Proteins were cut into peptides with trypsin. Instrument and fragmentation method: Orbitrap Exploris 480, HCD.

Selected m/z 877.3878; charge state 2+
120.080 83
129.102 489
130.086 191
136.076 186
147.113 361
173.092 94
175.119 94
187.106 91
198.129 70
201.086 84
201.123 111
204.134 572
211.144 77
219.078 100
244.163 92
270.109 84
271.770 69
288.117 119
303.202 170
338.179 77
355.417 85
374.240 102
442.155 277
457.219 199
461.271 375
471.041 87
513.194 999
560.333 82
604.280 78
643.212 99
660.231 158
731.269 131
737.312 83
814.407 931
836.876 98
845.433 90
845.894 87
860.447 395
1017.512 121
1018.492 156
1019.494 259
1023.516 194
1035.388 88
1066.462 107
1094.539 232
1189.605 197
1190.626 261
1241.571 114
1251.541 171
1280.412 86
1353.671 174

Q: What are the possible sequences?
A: [Gln->pyro-Glu]-QSENAM[Oxidation]AYDNAVSAVGK (0.99)

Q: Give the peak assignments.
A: {"y1-H2O+": 129.102, "y1-NH3+": 130.086, "immonium Y": 136.076, "y1+": 147.113, "y2-NH3+": 187.106, "y2+": 204.134, "int AM[Oxidation]": 219.078, "y3+": 303.202, "y4+": 374.240, "b4+": 442.155, "y5+": 461.271, "b5+": 513.194, "y6+": 560.333, "b6+": 660.231, "b7+": 731.269, "y9+": 860.447, "y10+": 1023.516, "y11+": 1094.539, "y12+": 1241.571}

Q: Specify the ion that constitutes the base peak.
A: The ion observed at m/z 513.194 is b5+. It represents the first 5 residues (QSENA), charge 1+.